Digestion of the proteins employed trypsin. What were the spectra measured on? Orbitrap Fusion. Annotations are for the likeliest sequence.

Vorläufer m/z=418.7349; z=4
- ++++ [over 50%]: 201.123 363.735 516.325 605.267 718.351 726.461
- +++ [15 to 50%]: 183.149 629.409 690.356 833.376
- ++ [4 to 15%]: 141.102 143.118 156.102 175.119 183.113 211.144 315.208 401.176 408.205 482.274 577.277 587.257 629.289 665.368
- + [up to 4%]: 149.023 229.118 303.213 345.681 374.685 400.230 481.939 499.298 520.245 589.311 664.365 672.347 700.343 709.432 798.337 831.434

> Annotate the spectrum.
175.119 [y1], 183.149 [internal-IP-CO], 201.123 [a2], 211.144 [internal-IP], 229.118 [b2], 303.213 [y2], 315.208 [y5++], 363.735 [y6++], 400.230 [y3-NH3], 401.176 [internal-ERD], 481.939 [y12+++], 482.274 [y12+++ isotope], 499.298 [y4-NH3], 516.325 [y4], 629.289 [b5], 629.409 [y5], 709.432 [y6-NH3], 726.461 [y6], 833.376 [b7]

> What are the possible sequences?
DIERDFGIPIVNKR - 0.99